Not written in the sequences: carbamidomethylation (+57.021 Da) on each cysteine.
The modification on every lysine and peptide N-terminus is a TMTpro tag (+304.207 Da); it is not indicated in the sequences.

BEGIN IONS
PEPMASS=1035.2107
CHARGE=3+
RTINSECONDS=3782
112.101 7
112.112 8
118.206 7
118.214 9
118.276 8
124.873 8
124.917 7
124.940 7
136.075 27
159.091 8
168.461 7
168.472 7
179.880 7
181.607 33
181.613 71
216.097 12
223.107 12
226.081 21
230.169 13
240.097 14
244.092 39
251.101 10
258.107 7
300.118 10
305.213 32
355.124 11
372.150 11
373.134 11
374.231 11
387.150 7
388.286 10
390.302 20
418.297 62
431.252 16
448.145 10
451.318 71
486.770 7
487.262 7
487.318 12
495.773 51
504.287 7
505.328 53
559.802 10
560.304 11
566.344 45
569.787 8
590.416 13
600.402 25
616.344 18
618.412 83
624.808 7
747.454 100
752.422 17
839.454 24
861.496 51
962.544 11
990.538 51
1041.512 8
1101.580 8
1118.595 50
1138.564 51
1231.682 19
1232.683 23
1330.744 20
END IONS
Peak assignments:
imm(Y) 136.075
imm(W) 159.091
int(SQ) 216.097
int(SY-CO) 223.107
int(EN-H2O) 226.081
int(EQ-H2O) 240.097
int(EN) 244.092
int(SY) 251.101
int(EQ) 258.107
int(PSD) 300.118
intact tag 305.213
int(ENE-H2O) 355.124
int(NEQ) 372.150
int(ENE) 373.134
int(PSDS) 387.150
a1 390.302
b1 418.297
y1 451.318
b2-H2O 487.318
b2 505.328
y2 566.344
y7²⁺ 569.787
a3 590.416
b3-H2O 600.402
b3 618.412
y8-H2O²⁺ 624.808
b4 747.454
y3 752.422
y4 839.454
b5 861.496
a6 962.544
b6 990.538
y6 1041.512
b7 1118.595
y7 1138.564
b8 1231.682
b8 iso1 1232.683
b9 1330.744
Shortlist:
1. ISIENEQLVIGSYSQPSDSWDK | 0.90
Mass error: +3.1 ppm
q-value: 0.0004
Source protein: Twinfilin-1 (TWF1, Q12792)
Location: 30-51
Measured neutral mass: 3102.610 Da
Residues whose order the peaks leave open: I10-Q15, S17-D18

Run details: Material from Homo sapiens was analysed. The sample: material: Merkel cell carcinoma cells. Proteolysis: trypsin. Instrument: Orbitrap Eclipse; fragmentation: HCD.